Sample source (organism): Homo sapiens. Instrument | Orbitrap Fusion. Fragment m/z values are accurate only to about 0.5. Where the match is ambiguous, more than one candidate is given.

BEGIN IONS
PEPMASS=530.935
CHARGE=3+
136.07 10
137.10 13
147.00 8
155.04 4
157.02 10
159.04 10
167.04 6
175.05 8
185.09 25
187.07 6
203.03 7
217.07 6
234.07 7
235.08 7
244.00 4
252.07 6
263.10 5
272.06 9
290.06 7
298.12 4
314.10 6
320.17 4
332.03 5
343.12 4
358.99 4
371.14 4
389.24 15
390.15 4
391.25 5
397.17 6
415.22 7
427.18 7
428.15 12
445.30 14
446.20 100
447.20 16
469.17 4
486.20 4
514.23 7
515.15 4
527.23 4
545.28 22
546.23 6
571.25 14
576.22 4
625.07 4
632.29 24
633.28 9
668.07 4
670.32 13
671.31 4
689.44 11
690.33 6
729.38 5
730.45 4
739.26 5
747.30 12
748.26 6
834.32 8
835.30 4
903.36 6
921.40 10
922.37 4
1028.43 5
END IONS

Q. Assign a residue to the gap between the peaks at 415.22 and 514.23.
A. The gap is 99.01, which matches valine (V), residue mass 99.07.

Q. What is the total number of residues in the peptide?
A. It contains 15 residues.

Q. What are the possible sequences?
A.
- DK(+8)YVGVSSDSVGGFR(+10), probability 99%

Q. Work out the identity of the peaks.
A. y1 185.09 | y3 389.24 | y4 446.20 | y5 545.28 | y6 632.29 | y7 747.30 | y8 834.32 | y9 921.40 | b2 252.07 | b3 415.22 | b4 514.23 | b5 571.25 | y2-H2O 314.10 | y3-H2O 371.14 | y4-H2O 428.15 | y5-H2O 527.23 | y9-H2O 903.36 | b2-H2O 234.07 | b3-H2O 397.17 | b10-H2O 1028.43 | b6 or y13++ 670.32 | immonium Y 136.07 | y3 iso1 390.15 | y4 iso1 447.20 | y5 iso1 546.23 | y6 iso1 633.28 | y7 iso1 748.26 | y8 iso1 835.30 | y9 iso1 922.37